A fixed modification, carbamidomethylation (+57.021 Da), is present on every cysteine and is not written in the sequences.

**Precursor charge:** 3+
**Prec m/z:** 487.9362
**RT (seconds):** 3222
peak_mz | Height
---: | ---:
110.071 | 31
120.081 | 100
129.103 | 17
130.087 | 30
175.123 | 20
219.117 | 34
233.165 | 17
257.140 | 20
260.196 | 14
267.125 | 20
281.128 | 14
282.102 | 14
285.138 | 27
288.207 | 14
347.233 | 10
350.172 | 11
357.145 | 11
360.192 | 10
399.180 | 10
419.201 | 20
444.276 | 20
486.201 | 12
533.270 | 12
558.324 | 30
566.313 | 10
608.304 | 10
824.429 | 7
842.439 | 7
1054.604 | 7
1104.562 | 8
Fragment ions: [(260.20, "y2 +LK"), (347.23, "y3 +S"), (444.28, "y4 +P"), (558.32, "y5 +N"), (842.44, "y7 +FH"), (1054.60, "y9 +VI"), (129.10, "y1-H2O"), (130.09, "y1-NH3"), (824.43, "y7-H2O"), (233.17, "a2"), (360.19, "internal LM(+15.99)V"), (399.18, "internal FHN"), (110.07, "imm. H"), (120.08, "imm. F")]
Candidate: FLM(+15.99)VIFHNPSLK
Est. probability: 0.99
Molecular formula: C70H108N16O16S; Precursor mass error: +1.2 ppm; Bonds covered: 6 of 11; From protein: Protein disulfide-isomerase-like protein of the testis (Pdilt, Q9DAN1); Position in protein: 59-70; Species: Mus musculus; Neutral mass: 1460.787 Da

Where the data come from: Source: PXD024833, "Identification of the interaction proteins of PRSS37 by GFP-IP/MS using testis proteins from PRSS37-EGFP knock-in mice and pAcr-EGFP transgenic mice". The sample derives from Mus musculus. Sample conditions: material: testis; genotype: PRSS37-EGFP knock-in heterozygous; extract: anti-GFP immunoprecipitation. Enzymatic digestion was performed using trypsin. Instrument of acquisition: TripleTOF 5600.